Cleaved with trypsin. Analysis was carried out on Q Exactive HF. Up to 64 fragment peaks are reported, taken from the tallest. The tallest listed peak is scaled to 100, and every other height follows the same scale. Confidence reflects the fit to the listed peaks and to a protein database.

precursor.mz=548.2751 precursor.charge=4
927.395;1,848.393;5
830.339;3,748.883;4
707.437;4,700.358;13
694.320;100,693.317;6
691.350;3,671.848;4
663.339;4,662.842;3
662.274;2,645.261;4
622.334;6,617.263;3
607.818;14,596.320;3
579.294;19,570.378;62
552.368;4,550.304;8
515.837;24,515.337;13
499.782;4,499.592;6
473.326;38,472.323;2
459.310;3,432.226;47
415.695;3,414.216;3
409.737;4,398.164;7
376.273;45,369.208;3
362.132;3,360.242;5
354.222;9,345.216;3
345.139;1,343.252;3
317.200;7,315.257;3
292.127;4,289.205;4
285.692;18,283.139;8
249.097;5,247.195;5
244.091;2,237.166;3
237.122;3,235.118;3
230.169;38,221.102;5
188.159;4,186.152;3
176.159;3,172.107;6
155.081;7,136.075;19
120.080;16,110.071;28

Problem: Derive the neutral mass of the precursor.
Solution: Neutral mass = 4 × (m/z − 1.00728) = 2189.071 Da.

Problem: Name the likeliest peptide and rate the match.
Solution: [+229.1629]-SDFDPGQDTYQHPPK[+229.1629]
ID confidence: high, 99%
Lower-ranked matches: none

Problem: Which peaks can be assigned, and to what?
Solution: 376.273 -> y1, 473.326 -> y2, 237.166 -> y2++, 570.378 -> y3, 285.692 -> y3++, 707.437 -> y4, 354.222 -> y4++, 499.782 -> y6++, 550.304 -> y7++, 607.818 -> y8++, 671.848 -> y9++, 700.358 -> y10++, 748.883 -> y11++, 499.592 -> y11+++, 317.200 -> b1, 432.226 -> b2, 579.294 -> b3, 694.320 -> b4, 848.393 -> b6, 552.368 -> y3-H2O, 409.737 -> y5-NH3++, 662.842 -> y9-H2O++, 663.339 -> y9-NH3++, 691.350 -> y10-H2O++, 414.216 -> b2-H2O, 289.205 -> a1, 155.081 -> int. PG, 235.118 -> int. HP, 244.091 -> int. QD, 283.139 -> int. PGQ, 292.127 -> int. YQ, 345.139 -> int. QDT, 398.164 -> int. DPGQ, 662.274 -> int. PGQDTY, 110.071 -> H immonium, 120.080 -> F immonium, 136.075 -> Y immonium, 230.169 -> cleaved tag